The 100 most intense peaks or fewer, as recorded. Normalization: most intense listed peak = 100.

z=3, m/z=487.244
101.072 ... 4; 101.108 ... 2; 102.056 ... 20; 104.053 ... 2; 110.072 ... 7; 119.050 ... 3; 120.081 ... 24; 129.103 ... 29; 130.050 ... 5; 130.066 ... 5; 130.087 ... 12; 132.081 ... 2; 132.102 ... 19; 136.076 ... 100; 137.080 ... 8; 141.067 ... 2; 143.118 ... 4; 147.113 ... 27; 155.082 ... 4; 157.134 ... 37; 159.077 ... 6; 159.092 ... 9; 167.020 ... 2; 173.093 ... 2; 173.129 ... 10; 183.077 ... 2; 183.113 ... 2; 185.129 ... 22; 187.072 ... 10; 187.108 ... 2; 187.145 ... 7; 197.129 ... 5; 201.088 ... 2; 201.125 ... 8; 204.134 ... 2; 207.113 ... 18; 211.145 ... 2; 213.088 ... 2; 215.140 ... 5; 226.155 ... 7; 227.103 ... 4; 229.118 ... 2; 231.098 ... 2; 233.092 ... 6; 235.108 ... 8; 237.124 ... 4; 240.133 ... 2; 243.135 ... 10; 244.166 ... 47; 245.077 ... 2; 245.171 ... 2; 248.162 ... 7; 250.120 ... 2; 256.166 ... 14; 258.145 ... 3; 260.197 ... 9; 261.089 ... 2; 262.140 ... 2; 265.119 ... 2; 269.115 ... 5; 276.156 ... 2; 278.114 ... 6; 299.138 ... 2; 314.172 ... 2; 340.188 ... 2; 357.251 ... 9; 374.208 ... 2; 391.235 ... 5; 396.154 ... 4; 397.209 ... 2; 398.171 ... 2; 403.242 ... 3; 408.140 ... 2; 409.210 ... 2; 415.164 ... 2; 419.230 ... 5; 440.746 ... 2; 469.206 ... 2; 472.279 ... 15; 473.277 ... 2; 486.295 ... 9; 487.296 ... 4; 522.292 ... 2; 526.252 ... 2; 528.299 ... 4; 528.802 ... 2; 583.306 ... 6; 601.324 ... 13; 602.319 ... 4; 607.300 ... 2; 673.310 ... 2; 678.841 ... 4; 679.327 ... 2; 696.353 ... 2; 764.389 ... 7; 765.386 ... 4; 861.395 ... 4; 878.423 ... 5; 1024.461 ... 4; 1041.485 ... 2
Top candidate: ALAYYNYEDLPK [almost certain]
Mods: none
Calculated mass: 1458.7031 Da
Explained intensity: 63%
Cleavages seen: 10 of 11
Measured neutral mass: 1458.710 Da
Residues whose order the peaks leave open: A1-L2
Peak labels:
- 147.113: y1 +K
- 244.166: y2 +P
- 357.251: y3 +L
- 472.279: y4 +D
- 601.324: y5 +E
- 764.389: y6 +Y
- 878.423: y7 +N
- 1041.485: y8 +Y
- 185.129: b2 +AL
- 256.166: b3 +A
- 419.230: b4 +Y
- 129.103: y1-H2O
- 130.087: y1-NH3
- 226.155: y2-H2O
- 583.306: y5-H2O
- 861.395: y7-NH3
- 1024.461: y8-NH3
- 157.134: a2
- 391.235: a4
- 201.125: int DL-CO
- 207.113: int AY-CO
- 211.145: int LP
- 229.118: int DL
- 235.108: int AY
- 245.077: int ED
- 250.120: int YN-CO
- 278.114: int YN
- 398.171: int AYY
- 408.140: int YED
- 101.108: imm(K)
- 102.056: imm(E)
- 136.076: imm(Y)
- 137.080: imm(Y) isotope
- 245.171: y2 isotope
- 765.386: y6 isotope

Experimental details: Sample source (organism): Homo sapiens. Sample conditions: material: colorectal tissue, microdissected cells (FFPE); clinical group: normal mucosa. Fragmentation was carried out by HCD.